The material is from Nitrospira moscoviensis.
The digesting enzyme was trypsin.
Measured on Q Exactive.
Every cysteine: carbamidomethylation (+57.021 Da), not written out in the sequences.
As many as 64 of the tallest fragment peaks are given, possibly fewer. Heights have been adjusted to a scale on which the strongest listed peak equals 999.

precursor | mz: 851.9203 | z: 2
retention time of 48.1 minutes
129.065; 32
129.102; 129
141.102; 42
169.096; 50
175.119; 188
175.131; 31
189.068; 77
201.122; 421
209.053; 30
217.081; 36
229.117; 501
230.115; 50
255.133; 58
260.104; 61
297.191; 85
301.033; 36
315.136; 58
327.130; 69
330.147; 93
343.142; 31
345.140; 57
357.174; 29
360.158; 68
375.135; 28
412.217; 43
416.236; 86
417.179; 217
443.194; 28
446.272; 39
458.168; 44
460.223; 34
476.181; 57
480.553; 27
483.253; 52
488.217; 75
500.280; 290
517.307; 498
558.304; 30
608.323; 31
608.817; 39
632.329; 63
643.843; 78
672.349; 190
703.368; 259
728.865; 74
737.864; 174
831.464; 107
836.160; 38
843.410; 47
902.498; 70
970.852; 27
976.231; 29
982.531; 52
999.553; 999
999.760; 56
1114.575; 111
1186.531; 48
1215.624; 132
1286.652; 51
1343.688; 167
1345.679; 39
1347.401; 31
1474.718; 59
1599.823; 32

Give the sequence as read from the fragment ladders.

Since the precursor at m/z 851.9203 has charge 2+, its neutral mass is 1701.826 Da.

y-ion series, C-terminus onward, starting at 19.018 (water plus a proton):
y1 175.119: +156.101 = R
y 446.272: +271.153 = an unread stretch
y 517.307: +71.035 = A
y 632.329: +115.022 = D
y 703.368: +71.039 = A
y 831.464: +128.096 = K
y 902.498: +71.034 = A
y 999.553: +97.055 = P
y 1114.575: +115.022 = D
y 1215.624: +101.049 = T
y 1286.652: +71.028 = A
y 1343.688: +57.036 = G
y 1474.718: +131.030 = M
From the last y ion up to MH+: 228.12 = maybe D + L/I, or E + V; order not shown

Series: b; read from: N-terminus; start: a proton (1.007):
b2 229.117: +228.110 = maybe D + L/I, or E + V, or M + P; order not shown
b3 360.158: +131.041 = M
b4 417.179: +57.021 = G
b5 488.217: +71.038 = A
b 1186.531: +698.314 = an unread stretch

Reading, N- to C-terminus: <228.110>MGATDPAKADA<271.153>R (unresolved stretches are given as masses).

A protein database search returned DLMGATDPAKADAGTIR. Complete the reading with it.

DL weighs 228.111, for the gap of 228.110.
GTI weighs 271.153, for the gap of 271.153.
Peptide mass: 1701.836 Da (calculated).

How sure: almost certain, 99%
Fragment annotation:
int GA 129.065
int PA-28 141.102
int PA 169.096
y1 175.119
int MG 189.068
a2 201.122
int TD 217.081
b2 229.117
int MGA 260.104
int PAK 297.191
int GATD 345.140
b3 360.158
int DPAK 412.217
y8^2+ 416.236
b4 417.179
y4 446.272
a5 460.223
int PAKAD 483.253
b5 488.217
y10^2+ 500.280
y5 517.307
y12^2+ 608.323
y6 632.329
y13^2+ 643.843
y14^2+ 672.349
y7 703.368
y15-18^2+ 728.865
y15^2+ 737.864
y8 831.464
parent-17^2+ 843.410
y9 902.498
y10-17 982.531
y10 999.553
y11 1114.575
b12 1186.531
y12 1215.624
y13 1286.652
y14 1343.688
y15 1474.718